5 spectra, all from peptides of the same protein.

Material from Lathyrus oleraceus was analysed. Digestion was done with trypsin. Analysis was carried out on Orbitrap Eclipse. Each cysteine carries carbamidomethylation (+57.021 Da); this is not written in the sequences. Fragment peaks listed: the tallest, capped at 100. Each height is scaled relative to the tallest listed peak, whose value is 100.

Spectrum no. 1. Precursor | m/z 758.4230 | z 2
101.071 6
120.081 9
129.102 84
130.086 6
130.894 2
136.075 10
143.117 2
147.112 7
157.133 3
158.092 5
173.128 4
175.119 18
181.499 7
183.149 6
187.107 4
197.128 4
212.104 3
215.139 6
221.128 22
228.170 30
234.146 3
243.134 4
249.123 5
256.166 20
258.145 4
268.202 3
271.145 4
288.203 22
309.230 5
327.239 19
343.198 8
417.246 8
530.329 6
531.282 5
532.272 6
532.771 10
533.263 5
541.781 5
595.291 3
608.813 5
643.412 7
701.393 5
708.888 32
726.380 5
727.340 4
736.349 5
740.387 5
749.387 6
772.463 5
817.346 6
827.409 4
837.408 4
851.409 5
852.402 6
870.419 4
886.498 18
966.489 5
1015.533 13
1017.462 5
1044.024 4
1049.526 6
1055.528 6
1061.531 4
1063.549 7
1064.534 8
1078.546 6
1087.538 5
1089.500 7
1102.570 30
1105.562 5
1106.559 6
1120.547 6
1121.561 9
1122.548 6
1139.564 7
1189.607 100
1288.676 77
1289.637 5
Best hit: VKVSSENEIIELR 99%
Ion assignments:
ion	m/z
y1-NH3	158.092
y1	175.119
internal VS	187.107
internal EI-CO	215.139
b2	228.170
internal EI	243.134
y2	288.203
b3-H2O	309.230
b3	327.239
y3	417.246
y4	530.329
y5	643.412
y12²⁺	708.888
b7-H2O	726.380
y6	772.463
y7	886.498
y8	1015.533
y9	1102.570
y10	1189.607
y11	1288.676

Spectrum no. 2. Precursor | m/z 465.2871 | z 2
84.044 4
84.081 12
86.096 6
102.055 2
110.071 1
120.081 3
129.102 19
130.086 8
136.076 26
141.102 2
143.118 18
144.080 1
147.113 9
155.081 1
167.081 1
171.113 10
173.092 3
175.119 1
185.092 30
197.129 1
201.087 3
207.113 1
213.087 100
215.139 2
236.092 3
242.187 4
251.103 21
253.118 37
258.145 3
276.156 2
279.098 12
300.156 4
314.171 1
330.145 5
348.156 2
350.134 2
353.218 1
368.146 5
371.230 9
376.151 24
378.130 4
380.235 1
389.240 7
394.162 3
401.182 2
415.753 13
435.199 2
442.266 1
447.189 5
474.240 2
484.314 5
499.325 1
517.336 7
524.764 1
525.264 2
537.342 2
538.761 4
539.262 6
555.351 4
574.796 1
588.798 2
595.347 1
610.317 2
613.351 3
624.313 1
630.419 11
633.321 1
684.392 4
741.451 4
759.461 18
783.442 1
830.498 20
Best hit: VAELKLEK 99%
Ion assignments:
ion	m/z
imm E-H2O	84.044
imm K-NH3	84.081
imm L/I	86.096
imm E	102.055
y1-H2O	129.102
y1-NH3	130.086
a2	143.118
y1	147.113
b2	171.113
y2-H2O	258.145
y2	276.156
b3	300.156
internal AEL	314.171
y3-H2O	371.230
y6²⁺	380.235
y3	389.240
y7²⁺	415.753
internal AELK	442.266
internal ELKL	484.314
y4-H2O	499.325
y4	517.336
y5	630.419
y6-H2O	741.451
y6	759.461
y7	830.498

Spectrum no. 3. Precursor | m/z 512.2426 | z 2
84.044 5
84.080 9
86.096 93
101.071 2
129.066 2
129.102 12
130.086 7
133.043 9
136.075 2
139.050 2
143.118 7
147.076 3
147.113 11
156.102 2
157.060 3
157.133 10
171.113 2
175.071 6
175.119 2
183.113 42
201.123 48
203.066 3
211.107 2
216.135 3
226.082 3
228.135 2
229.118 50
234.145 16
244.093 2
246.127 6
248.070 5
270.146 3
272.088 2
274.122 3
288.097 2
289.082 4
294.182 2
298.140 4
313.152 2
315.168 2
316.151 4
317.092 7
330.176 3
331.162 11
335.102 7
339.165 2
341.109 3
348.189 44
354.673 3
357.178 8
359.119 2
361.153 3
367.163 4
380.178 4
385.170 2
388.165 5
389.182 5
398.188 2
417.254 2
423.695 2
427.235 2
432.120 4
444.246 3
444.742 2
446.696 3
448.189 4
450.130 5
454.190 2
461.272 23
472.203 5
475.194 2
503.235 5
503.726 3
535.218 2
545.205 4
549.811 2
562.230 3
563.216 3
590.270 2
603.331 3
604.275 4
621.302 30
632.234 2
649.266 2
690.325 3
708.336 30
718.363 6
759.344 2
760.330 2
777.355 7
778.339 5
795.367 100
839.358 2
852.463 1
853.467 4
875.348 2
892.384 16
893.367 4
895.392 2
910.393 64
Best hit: LDSSCINSK 99%
Ion assignments:
ion	m/z
imm K-NH3	84.080
imm L/I	86.096
y1-H2O	129.102
y1-NH3	130.086
imm C(cam)	133.043
internal SS-CO	147.076
y1	147.113
internal SS-H2O	157.060
internal SS	175.071
a2	201.123
internal DS	203.066
b2-H2O	211.107
y2-H2O	216.135
internal IN	228.135
b2	229.118
y2	234.145
internal CI-CO	246.127
internal SC	248.070
internal CI	274.122
b3-H2O	298.140
internal INS	315.168
b3	316.151
internal SSC-H2O	317.092
y3-H2O	330.176
y3-NH3	331.162
internal SSC	335.102
y3	348.189
y6²⁺	354.673
internal SCI	361.153
b4-H2O	385.170
internal CIN	388.165
y7-H2O²⁺	389.182
y7²⁺	398.188
y4-NH3	444.246
y8-H2O²⁺	446.696
internal SSCI	448.189
internal DSSC	450.130
y4	461.272
precursor-H2O²⁺	503.235
precursor-NH3²⁺	503.726
a5	535.218
b5-H2O	545.205
b5	563.216
y5-NH3	604.275
y5	621.302
y6-H2O	690.325
y6	708.336
y7-H2O	777.355
y7-NH3	778.339
y7	795.367
y8-H2O	892.384
y8-NH3	893.367
y8	910.393

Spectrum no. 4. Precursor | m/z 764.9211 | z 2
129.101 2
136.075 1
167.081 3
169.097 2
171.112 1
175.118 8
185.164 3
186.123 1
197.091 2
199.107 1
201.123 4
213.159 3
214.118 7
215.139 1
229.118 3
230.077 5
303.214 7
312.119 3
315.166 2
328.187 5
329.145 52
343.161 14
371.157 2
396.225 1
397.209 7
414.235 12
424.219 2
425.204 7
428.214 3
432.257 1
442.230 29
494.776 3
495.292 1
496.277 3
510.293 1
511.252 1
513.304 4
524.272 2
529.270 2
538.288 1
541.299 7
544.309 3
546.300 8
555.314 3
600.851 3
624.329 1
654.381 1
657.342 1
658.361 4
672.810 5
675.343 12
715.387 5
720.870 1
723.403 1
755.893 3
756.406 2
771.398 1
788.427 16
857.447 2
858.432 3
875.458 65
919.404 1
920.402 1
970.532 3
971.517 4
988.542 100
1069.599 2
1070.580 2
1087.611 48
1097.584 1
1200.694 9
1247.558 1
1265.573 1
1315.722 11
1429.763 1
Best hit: VNDLVLSLENEKR 99%
Ion assignments:
ion	m/z
y1	175.118
internal LV-CO	185.164
a2	186.123
b2-NH3	197.091
internal LS	201.123
internal LV	213.159
b2	214.118
internal DL	229.118
internal ND	230.077
y2	303.214
b3-NH3	312.119
internal DLV	328.187
b3	329.145
internal NDL	343.161
a4	414.235
b4-H2O	424.219
b4-NH3	425.204
y3	432.257
b4	442.230
y8²⁺	494.776
a5	513.304
b5-NH3	524.272
y4-NH3	529.270
b5	541.299
y9²⁺	544.309
y4	546.300
y10²⁺	600.851
b6	654.381
y11²⁺	658.361
y5	675.343
y12²⁺	715.387
b7-H2O	723.403
precursor-NH3²⁺	756.406
y6-NH3	771.398
y6	788.427
y7-H2O	857.447
y7-NH3	858.432
y7	875.458
y8-H2O	970.532
y8-NH3	971.517
y8	988.542
y9-H2O	1069.599
y9-NH3	1070.580
y9	1087.611
b10	1097.584
y10	1200.694
y11	1315.722
y12	1429.763

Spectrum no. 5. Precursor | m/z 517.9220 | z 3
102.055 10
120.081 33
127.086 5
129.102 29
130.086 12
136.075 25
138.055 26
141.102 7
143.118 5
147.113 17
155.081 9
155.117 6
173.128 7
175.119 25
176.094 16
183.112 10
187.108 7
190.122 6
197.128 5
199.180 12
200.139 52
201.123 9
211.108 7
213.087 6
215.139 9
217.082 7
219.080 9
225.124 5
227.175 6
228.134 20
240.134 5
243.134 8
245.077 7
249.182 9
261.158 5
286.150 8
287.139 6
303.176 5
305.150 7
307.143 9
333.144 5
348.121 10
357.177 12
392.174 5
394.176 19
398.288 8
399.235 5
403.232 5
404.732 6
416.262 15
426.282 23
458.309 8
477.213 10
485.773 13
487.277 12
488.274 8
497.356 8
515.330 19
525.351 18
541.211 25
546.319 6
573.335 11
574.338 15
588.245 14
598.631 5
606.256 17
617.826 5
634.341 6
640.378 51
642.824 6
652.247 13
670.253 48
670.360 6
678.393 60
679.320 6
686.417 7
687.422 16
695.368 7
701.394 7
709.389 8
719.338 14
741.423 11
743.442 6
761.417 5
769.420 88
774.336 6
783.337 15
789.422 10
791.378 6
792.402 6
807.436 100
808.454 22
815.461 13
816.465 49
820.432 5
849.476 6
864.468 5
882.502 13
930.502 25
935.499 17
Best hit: LRGVVDELEM[Oxidation]SCK 99%
Ion assignments:
ion	m/z
imm E	102.055
b2-NH3²⁺	127.086
y1-H2O	129.102
y1-NH3	130.086
y1	147.113
y2	307.143
y6²⁺	392.174
y3	394.176
a4	398.288
b4	426.282
y4-CH4SO	477.213
a5	497.356
b5	525.351
y4	541.211
y5-CH4SO	606.256
b6	640.378
y5-H2O	652.247
y5	670.253
y6-CH4SO	719.338
a7	741.423
b7	769.420
y6	783.337
b8	882.502
Likely interfering peptide: AM[Oxidation]EIDALVR/2 at m/z 517.27, with y1 175.119, b2 219.080, b3 348.121, y4 458.309, y5 573.335, y6 686.417, y7 815.461

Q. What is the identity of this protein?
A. Uncharacterized protein (KIW84_064008, A0A9D4WBJ9, Pisum sativum).

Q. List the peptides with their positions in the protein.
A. VNDLVLSLENEKR (121-133), VKVSSENEIIELR (309-321), LRGVVDELEMSCK (327-339), VAELKLEK (485-492), LDSSCINSK (576-584).

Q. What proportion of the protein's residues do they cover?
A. The coverage comes to 56 of 686 residues, or 8%.